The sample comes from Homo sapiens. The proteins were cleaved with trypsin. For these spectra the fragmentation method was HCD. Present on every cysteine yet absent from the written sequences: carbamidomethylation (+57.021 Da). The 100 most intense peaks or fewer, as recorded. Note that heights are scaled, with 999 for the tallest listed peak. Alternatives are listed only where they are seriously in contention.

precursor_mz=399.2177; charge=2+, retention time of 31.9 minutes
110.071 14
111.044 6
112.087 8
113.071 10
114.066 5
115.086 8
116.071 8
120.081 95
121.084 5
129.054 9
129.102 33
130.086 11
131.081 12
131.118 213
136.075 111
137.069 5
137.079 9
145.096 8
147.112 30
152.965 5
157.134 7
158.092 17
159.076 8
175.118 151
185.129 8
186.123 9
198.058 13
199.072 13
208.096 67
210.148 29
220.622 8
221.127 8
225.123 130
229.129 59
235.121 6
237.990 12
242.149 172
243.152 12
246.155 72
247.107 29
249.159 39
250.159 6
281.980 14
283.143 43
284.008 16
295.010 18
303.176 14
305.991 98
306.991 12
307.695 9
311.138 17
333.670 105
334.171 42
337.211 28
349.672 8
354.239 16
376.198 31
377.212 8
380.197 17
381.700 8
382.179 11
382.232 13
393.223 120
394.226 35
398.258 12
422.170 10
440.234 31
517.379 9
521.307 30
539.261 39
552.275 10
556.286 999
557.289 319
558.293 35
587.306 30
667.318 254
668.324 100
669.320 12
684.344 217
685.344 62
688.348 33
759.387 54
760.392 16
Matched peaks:
175.12 y1 +R
246.16 y2 +A
393.22 y3 +F
556.29 y4 +Y
684.34 y5 +Q
242.15 b2 +LQ
552.28 b4 +YF
158.09 y1-NH3
229.13 y2-NH3
376.20 y3-NH3
539.26 y4-NH3
667.32 y5-NH3
225.12 b2-NH3
283.14 int YF-CO
311.14 int YF
112.09 Imm-R-NH3
120.08 Imm-F
136.08 Imm-Y
121.08 Imm-F M+1
137.08 Imm-Y M+1
243.15 b2 M+1
394.23 y3 M+1
557.29 y4 M+1
558.29 y4 M+2
668.32 y5-NH3 M+1
685.34 y5 M+1
First choice: LQYFAR (99%)
PTMs: none | Molecular formula: C38H56N10O9 | Mass error: -2.9 ppm | Share of listed intensity explained: 70% | Species: Homo sapiens | Residues whose order the peaks leave open: none